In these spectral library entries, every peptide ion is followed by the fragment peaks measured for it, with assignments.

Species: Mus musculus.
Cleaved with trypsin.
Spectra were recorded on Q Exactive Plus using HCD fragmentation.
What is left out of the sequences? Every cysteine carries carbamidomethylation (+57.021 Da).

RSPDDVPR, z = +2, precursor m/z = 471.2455
70.066	100	immonium P
72.081	35	immonium V
74.061	64	?
84.045	24	?
84.081	33	?
86.097	50	?
87.056	7	?
101.071	13	?
102.055	21	?
110.071	60	?
112.087	11	immonium R-NH3
113.071	6	?
115.087	7	?
127.086	5	?
129.066	8	?
129.102	30	?
130.086	14	?
133.043	11	?
136.076	37	?
143.118	10	?
147.113	18	?
157.097	5	?
157.108	6	y(1)-H2O
158.092	8	y(1)-NH3
159.077	6	?
159.113	42	?
171.113	12	?
173.129	5	?
175.119	51	y(1)
185.092	7	?
187.107	44	?
199.105	8	?
199.181	5	?
207.112	19	?
213.087	9	?
226.154	7	?
237.091	6	?
244.165	44	?
249.097	5	?
255.145	12	y(2)-NH3
258.144	8	?
272.171	9	y(2)
279.162	8	?
289.162	10	?
357.695	6	?
361.184	6	?
371.239	31	y(3)
420.707	25	?
453.178	5	?
456.220	9	b(4)
462.229	8	?
462.729	9	precursor-NH3^2+
480.263	7	?
486.269	10	y(4)
557.303	7	?
571.246	29	b(5)
628.330	10	?
668.813	12	?
669.319	15	?
698.338	6	?
743.355	15	?
753.331	6	?
754.335	19	?
785.376	5	y(7)
Estimated confidence: very high

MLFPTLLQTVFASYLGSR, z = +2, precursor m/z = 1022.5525
147.111	5	?
169.132	6	?
171.112	11	internal LG
173.127	5	?
175.118	14	y(1)
181.096	23	internal PT-H2O
183.148	6	?
197.127	9	internal TL-H2O
199.106	16	internal PT
211.142	6	?
215.138	6	internal TL
217.135	53	a(2)
228.132	7	?
230.076	6	?
242.148	7	internal LQ
245.130	53	b(2)
261.156	6	internal LF
266.148	5	?
268.164	6	?
294.179	30	internal PTL-H2O
312.190	29	internal PTL
319.171	11	y(3)
328.162	10	internal FPT-H2O
346.175	8	internal FPT
365.216	14	?
392.197	12	b(3)
397.279	10	?
425.274	15	internal PTLL
432.254	9	y(4)
441.247	8	?
538.298	7	?
553.334	14	internal PTLLQ
556.315	6	?
587.324	5	?
595.318	11	y(5)
620.301	6	?
636.366	10	?
682.348	23	y(6)
700.403	6	?
730.370	19	?
753.380	28	y(7)
814.452	11	?
816.461	6	b(7)
818.451	8	?
826.949	9	y(15)^2+
827.465	7	?
843.447	6	?
900.454	71	y(8)
999.520	38	y(9)
1014.570	8	?
1085.588	6	?
1100.566	76	y(10)
1190.600	6	?
1204.586	7	?
1210.626	12	?
1211.611	20	?
1212.594	10	?
1214.631	6	?
1228.625	100	y(11)
1341.706	81	y(12)
1454.784	26	y(13)
1555.835	19	y(14)
1634.857	7	?
1652.893	67	y(15)
Estimated confidence: very high